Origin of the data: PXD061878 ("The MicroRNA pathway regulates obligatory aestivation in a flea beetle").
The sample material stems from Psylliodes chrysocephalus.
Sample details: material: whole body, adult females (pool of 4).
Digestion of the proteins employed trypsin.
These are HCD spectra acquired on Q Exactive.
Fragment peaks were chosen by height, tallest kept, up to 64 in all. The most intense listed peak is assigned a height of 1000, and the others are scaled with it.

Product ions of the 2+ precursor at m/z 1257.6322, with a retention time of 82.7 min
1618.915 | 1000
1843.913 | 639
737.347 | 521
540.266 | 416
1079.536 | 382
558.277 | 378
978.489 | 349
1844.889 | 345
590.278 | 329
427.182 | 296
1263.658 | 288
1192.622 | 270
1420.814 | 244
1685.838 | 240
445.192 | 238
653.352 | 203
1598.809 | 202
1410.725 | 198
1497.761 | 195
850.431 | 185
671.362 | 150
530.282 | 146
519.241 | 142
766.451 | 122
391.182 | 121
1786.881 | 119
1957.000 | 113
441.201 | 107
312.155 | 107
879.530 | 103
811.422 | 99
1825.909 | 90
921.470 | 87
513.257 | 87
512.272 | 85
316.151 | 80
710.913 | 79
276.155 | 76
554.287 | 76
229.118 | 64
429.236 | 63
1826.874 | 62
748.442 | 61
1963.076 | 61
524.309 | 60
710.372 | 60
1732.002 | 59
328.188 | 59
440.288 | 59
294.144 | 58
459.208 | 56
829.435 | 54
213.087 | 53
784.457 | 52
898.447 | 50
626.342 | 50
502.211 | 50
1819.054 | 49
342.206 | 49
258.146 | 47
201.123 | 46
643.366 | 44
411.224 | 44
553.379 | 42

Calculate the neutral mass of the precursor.
From (m/z − 1.00728) × 2 we get 2513.250 Da.

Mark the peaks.
276.155,y2
391.182,y3
519.241,y4
590.278,y5
737.347,y6
850.431,y7
921.470,y8
978.489,y9
1079.536,y10
1192.622,y11
1263.658,y12
1410.725,y13
1497.761,y14
1598.809,y15
1685.838,y16
1786.881,y17
1843.913,y18
1957.000,y19
445.192,b4
558.277,b5
671.362,b6
829.435,b8
258.146,y2-H2O
502.211,y4-NH3
1825.909,y18-H2O
1826.874,y18-NH3
213.087,b2-H2O
312.155,b3-H2O
427.182,b4-H2O
540.266,b5-H2O
653.352,b6-H2O
710.372,b7-H2O
811.422,b8-H2O
898.447,b9-H2O
530.282,a5
643.366,a6
201.123,int(TV)
229.118,int(DL)
316.151,int(TVD)
328.188,int(VDL)
429.236,int(TVDL)

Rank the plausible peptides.
ETVDLIGTSTSFALTGAIFAQDEK (prob. 0.99)

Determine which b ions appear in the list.
b4, b5, b6 and b8.

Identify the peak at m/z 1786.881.
The signal at m/z 1786.881 corresponds to y17, namely the last 17 residues (TSTSFALTGAIFAQDEK), charge 1+.

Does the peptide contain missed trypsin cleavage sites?
No, none.